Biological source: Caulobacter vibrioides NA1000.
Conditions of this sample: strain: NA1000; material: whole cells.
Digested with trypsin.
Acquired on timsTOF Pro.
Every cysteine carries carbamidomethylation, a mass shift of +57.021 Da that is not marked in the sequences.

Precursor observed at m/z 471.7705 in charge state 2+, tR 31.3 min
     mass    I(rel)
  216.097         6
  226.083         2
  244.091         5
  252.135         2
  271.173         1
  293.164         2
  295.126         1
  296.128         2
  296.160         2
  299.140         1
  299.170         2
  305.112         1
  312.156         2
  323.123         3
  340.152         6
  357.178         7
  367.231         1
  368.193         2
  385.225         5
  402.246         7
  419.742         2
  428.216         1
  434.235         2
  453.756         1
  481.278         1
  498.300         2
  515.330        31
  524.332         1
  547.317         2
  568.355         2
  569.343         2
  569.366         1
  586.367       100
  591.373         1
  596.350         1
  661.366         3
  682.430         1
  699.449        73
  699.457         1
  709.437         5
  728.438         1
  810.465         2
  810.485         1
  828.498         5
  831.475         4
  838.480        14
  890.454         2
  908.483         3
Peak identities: [(402.246, "y3"), (515.330, "y4"), (586.367, "y5"), (699.449, "y6"), (828.498, "y7"), (244.091, "b2"), (357.178, "b3"), (428.216, "b4"), (271.173, "y2-17"), (385.225, "y3-17"), (498.300, "y4-17"), (569.343, "y5-17"), (682.430, "y6-17"), (810.485, "y7-18"), (226.083, "b2-18"), (340.152, "b3-17"), (216.097, "a2"), (299.170, "internal-ALN")]
Matches:
1. NEIALNIR, secure
PTMs: none
Chemical formula: C40H71N13O13
Mass error: -3.2 ppm
Share of listed intensity explained: 79%
Cleavages seen: 5 of 7
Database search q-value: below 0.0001
Protein match: Ketol-acid reductoisomerase (NADP(+)) (ilvC, B8GXW2)
Position in protein: 92-99
Protein's organism: Caulobacter vibrioides
Precursor neutral mass: 941.526 Da